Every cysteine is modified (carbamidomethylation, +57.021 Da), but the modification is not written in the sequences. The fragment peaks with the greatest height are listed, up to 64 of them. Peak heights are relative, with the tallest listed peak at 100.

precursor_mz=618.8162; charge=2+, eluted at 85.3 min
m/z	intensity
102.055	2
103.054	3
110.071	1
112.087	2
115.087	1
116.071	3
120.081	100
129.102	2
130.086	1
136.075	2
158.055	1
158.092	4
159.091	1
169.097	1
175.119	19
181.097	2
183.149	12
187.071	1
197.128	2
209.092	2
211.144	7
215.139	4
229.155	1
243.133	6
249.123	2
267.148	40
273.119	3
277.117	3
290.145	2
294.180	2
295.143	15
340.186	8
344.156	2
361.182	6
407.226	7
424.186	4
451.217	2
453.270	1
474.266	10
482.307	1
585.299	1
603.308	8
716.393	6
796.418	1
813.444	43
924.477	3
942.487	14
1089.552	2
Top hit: FFEPLEIADR, 99%
PTMs: none; Chemical formula: C58H85N13O17; Theoretical neutral mass: 1235.6186 Da; Bonds covered: 9 of 9; From protein: BMA-HRPF-1 (Bma-hrpf-1, A0A0K0IW20); Taxon: Brugia malayi; Measured neutral mass: 1235.618 Da; Order not shown by the fragments: none
Annotated peaks: 102.055: immonium E, 112.087: immonium R-17, 120.081: immonium F, 158.092: y1-17, 175.119: y1, 183.149: int. PL-28, 187.071: int. AD, 211.144: int. PL, 215.139: int. LE-28, 243.133: int. LE, 249.123: int. FE-28, 267.148: a2, 273.119: y2-17, 277.117: int. FE, 290.145: y2, 295.143: b2, 340.186: int. EPL, 344.156: y3-17, 361.182: y3, 407.226: y7(2+), 424.186: b3, 453.270: int. PLEI, 474.266: y4, 585.299: y5-18, 603.308: y5, 716.393: y6, 796.418: y7-17, 813.444: y7, 924.477: y8-18, 942.487: y8, 1089.552: y9

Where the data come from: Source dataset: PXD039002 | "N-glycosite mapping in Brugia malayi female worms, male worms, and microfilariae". The material is from Brugia malayi. The sample was digested using trypsin. These are HCD spectra acquired on Q Exactive.